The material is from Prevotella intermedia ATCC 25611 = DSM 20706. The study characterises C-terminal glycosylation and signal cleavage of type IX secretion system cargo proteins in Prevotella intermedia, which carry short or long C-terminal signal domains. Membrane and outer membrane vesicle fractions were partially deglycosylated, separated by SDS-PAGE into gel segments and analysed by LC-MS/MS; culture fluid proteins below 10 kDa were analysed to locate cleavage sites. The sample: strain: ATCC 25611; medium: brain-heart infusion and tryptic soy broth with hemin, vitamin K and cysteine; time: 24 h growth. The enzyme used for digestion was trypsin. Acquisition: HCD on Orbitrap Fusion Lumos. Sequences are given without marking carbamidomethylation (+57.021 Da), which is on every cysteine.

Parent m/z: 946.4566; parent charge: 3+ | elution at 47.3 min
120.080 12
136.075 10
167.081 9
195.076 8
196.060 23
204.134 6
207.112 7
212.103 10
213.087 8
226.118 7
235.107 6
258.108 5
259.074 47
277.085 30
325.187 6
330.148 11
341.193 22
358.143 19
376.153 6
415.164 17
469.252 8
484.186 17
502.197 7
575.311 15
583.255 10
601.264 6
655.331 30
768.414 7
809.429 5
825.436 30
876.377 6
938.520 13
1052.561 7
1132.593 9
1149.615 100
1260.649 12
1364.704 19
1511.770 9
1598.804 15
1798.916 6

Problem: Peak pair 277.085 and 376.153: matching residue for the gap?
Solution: It works out to 99.068, which fits valine (V) (residue mass 99.068).

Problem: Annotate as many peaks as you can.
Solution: 204.134 is y2, 341.193 is y3, 469.252 is y4, 655.331 is y5, 768.414 is y6, 825.436 is y7, 938.520 is y8, 1052.561 is y9, 1149.615 is y10, 575.311 is y10^2+, 1364.704 is y12, 1511.770 is y13, 1598.804 is y14, 1798.916 is y16, 277.085 is b2, 376.153 is b3, 876.377 is b8, 1132.593 is y10-NH3, 1260.649 is y11-NH3, 213.087 is b2-CH4SO, 259.074 is b2-H2O, 358.143 is b3-H2O, 415.164 is b4-H2O, 502.197 is b5-H2O, 601.264 is b6-H2O, 207.112 is internal-SF-CO, 212.103 is internal-PN, 226.118 is internal-QP, 235.107 is internal-SF, 258.108 is internal-EQ, 325.187 is internal-PNL, 120.080 is Imm-F, 136.075 is Imm-Y

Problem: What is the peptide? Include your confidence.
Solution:
  EM(ox)VGSVEQYSLSFSQPNLGIWQHGK - 99%

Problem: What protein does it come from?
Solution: BACON domain-containing protein (PIOMA14_I_1839, A0A0S3ULN6), residues 422 to 446 (other genes whose proteins hold it: 11).

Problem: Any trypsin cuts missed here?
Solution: None were missed.

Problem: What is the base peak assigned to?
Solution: mz=1149.615; ion=y10; description=the last 10 residues (PNLGIWQHGK), charge 1+